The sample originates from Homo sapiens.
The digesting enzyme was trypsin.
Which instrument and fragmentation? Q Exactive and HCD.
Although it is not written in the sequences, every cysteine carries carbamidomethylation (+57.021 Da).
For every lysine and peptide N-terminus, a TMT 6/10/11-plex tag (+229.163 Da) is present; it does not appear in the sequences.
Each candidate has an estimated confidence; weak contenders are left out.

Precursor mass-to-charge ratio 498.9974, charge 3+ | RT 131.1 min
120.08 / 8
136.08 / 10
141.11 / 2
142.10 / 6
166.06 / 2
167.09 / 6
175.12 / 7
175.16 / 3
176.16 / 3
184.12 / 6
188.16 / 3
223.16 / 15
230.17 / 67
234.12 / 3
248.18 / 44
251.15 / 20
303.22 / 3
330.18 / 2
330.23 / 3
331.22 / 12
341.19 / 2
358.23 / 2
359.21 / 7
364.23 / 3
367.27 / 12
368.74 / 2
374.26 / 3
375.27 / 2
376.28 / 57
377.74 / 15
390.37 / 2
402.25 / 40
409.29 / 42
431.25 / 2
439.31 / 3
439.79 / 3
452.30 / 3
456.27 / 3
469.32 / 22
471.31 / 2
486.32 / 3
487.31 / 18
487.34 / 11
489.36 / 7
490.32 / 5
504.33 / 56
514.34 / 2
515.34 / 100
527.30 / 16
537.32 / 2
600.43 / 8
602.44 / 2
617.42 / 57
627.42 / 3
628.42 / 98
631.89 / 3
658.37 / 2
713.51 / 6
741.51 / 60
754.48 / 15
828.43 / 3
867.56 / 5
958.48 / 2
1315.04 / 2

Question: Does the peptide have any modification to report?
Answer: No.

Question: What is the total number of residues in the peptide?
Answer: Residue count: 9.

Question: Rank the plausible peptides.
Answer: TALILHLQK (prob. 0.99)

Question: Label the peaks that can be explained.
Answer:
- 223.16: internal LH-CO
- 230.17: tag ion
- 251.15: internal LH
- 303.22: a1
- 331.22: b1
- 364.23: internal ILH
- 374.26: a2
- 376.28: y1
- 377.74: y4++
- 402.25: b2
- 439.79: b6++
- 486.32: y2-H2O
- 487.31: y2-NH3
- 487.34: a3
- 504.33: y2
- 515.34: b3
- 600.43: a4
- 617.42: y3
- 628.42: b4
- 713.51: a5
- 741.51: b5
- 754.48: y4
- 867.56: y5